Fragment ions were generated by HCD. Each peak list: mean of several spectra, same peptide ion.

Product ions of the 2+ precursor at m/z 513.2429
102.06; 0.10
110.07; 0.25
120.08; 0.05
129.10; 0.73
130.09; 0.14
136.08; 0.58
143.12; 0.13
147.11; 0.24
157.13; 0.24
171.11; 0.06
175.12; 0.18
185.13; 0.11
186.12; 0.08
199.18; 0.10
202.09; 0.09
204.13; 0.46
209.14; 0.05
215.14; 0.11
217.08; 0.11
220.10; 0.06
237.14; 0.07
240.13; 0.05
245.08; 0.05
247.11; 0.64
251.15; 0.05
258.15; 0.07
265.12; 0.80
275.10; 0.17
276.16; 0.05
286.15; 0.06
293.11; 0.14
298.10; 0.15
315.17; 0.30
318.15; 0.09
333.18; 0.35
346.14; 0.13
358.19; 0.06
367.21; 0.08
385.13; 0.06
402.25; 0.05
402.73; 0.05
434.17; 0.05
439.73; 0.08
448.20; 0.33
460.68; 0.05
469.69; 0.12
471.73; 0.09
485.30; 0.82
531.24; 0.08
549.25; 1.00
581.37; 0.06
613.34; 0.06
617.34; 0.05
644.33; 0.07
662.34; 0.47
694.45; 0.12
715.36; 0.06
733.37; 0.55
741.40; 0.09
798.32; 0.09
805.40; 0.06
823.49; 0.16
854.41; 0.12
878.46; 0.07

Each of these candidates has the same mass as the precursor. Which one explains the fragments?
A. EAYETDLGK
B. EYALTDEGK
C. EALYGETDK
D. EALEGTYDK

Option: B; peptide: EYALTDEGK. In terms of matched b and y ions, the counts are 3 for A, 8 for B, 2 for C and 1 for D.

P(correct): 99%
Interpreted peaks: a1 = 102.06, y1-H2O = 129.10, y1-NH3 = 130.09, imm Y = 136.08, y1 = 147.11, int(AL-CO) = 157.13, int(AL) = 185.13, y2-H2O = 186.12, y2 = 204.13, int(LT) = 215.14, int(TD) = 217.08, int(DE) = 245.08, a2 = 265.12, b2-H2O = 275.10, b2 = 293.11, y3-H2O = 315.17, y3 = 333.18, b3-H2O = 346.14, y7-H2O^2 = 358.19, y4 = 448.20, y5-H2O = 531.24, y5 = 549.25, y6-H2O = 644.33, y6 = 662.34, y7-H2O = 715.36, y7 = 733.37